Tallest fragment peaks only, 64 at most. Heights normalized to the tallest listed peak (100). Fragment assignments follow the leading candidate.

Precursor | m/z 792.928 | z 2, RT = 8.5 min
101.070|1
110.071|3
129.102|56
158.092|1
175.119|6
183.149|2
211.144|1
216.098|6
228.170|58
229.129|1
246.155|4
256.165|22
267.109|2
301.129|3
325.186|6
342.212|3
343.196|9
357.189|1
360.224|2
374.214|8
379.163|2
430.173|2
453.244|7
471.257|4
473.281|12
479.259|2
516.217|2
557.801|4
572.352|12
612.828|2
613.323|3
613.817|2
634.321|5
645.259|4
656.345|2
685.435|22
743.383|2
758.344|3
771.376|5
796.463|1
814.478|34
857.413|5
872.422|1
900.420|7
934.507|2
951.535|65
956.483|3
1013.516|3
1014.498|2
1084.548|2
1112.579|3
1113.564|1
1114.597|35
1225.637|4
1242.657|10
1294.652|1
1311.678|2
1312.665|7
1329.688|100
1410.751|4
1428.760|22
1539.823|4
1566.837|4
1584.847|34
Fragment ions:
- 175.119: y1
- 473.281: y4
- 572.352: y5
- 1242.657: y11
- 1428.760: y12
- 857.413: b7
- 1013.516: b8
- 1112.579: b9
- 1225.637: b10
- 613.323: b10++
- 1410.751: b12
- 158.092: y1-NH3
- 612.828: y11-H2O++
- 1584.847: prec
- 101.070: Imm-Q
Candidate peptides: {"RWGWSSPRVLGQR": 0.90}
Mods: none
Elemental formula: C71H109N25O17
Bond coverage: 7 of 12
Order not shown by the fragments: G3-P7, G11-Q12

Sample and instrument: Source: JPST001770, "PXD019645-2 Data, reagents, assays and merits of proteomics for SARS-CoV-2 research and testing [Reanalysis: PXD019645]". Cleaved with trypsin. Run on Orbitrap Fusion Lumos.